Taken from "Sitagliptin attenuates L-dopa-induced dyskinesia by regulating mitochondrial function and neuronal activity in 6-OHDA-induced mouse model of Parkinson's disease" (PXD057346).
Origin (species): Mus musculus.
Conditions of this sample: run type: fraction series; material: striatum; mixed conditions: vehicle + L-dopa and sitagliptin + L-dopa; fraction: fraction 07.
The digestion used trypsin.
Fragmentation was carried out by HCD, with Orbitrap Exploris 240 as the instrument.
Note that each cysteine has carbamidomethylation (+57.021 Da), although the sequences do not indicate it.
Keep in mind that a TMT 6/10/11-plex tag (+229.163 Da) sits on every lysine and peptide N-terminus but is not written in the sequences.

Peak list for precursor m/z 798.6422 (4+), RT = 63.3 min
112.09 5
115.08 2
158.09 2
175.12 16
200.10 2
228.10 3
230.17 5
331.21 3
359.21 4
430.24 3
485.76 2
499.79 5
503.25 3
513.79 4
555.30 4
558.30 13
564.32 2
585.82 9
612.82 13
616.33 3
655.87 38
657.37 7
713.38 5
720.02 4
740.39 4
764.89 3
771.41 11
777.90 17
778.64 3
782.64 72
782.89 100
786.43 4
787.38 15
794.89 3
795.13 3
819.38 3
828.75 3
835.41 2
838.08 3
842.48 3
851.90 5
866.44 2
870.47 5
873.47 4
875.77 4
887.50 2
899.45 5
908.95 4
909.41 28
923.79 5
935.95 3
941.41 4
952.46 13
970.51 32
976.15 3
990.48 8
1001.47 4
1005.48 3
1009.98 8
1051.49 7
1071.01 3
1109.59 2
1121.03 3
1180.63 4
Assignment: EAQVNVRM[+15.9949]DSFDEDLARPSGLLAQER - confident
Modifications: oxidation on M8
Monoisotopic mass: 3190.5880 Da
Intensity explained: 71%
Cleavages seen: 20 of 25
Species: Mus musculus
Measured neutral mass: 3190.540 Da
Order not fixed by the main ion series: L15-R17, G20-L21, A23-E25
Peak annotations: 112.09 [immonium R-NH3] | 158.09 [y(1)-NH3+] | 175.12 [y(1)+] | 230.17 [cleaved tag] | 331.21 [a(1)+] | 359.21 [b(1)+] | 430.24 [b(2)+] | 485.76 [y(9)++] | 503.25 [y(4)+] | 513.79 [b(7)++] | 555.30 [y(10)-NH3++] | 558.30 [b(3)+] | 616.33 [y(5)+] | 655.87 [y(12)++] | 657.37 [b(4)+] | 713.38 [y(13)++] | 771.41 [b(5)+] | 777.90 [y(14)++] | 782.64 [p-CH4SO++++] | 782.89 [p-CH4SO++++ isotope] | 786.43 [y(7)+] | 819.38 [b(12)++] | 835.41 [y(15)++] | 842.48 [a(6)+] | 870.47 [b(6)+] | 873.47 [y(8)+] | 908.95 [y(16)++] | 941.41 [b(14)++] | 952.46 [y(17)++] | 970.51 [y(9)+] | 1009.98 [y(18)++] | 1109.59 [y(10)-NH3+] | 1180.63 [y(11)-NH3+]